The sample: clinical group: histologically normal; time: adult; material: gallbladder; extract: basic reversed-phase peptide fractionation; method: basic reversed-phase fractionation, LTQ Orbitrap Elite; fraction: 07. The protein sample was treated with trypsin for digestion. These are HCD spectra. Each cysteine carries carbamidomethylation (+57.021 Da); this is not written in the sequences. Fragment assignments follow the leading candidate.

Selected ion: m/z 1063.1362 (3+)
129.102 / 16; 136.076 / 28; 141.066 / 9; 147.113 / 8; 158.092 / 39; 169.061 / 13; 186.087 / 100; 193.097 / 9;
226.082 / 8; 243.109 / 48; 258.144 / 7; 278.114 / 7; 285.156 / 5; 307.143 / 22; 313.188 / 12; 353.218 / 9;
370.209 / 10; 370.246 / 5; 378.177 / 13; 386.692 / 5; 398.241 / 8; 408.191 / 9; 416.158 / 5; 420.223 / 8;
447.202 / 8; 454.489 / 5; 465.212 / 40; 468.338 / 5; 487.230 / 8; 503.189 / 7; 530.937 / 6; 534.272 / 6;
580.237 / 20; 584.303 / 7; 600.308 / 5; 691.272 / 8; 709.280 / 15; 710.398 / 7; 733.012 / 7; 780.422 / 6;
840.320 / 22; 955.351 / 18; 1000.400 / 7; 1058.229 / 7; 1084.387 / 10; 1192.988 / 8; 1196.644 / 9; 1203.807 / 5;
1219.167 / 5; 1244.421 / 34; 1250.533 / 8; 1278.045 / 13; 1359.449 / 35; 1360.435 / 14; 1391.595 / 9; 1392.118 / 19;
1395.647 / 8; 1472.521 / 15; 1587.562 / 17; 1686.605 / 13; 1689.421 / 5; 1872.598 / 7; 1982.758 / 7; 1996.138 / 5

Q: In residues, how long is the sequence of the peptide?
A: The peptide is 30 residues long.

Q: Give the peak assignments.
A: y1+ (147.113), y2+ (307.143), y3+ (408.191), y4+ (465.212), y5+ (580.237), y6+ (709.280), y7+ (840.320), y8+ (955.351), y9+ (1084.387), y10+ (1244.421), y11+ (1359.449), y12+ (1472.521), y13+ (1587.562), y21++ (1192.988), y23++ (1278.045), y26++ (1391.595), b2+ (186.087), b3+ (243.109), y1-H2O+ (129.102), y4-H2O+ (447.202), y6-H2O+ (691.272), b2-NH3+ (169.061), b3-NH3+ (226.082), b6-NH3+ (503.189), a2+ (158.092), int GLS (258.144), int GYG (278.114), int GGLG (285.156), int PSK (313.188), int GPSK (370.209), imm. Y (136.076)

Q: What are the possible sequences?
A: NAGYGGLGLSIEGPSKVDIN[+0.9840]CEDMEDGTCK, probability 99%

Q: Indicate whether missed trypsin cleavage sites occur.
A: Cleavage did not occur after K16; the total is 1.

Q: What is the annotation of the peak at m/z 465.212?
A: The peak at m/z 465.212 is assigned to y4+, which represents the last 4 residues (GTCK), charge 1+.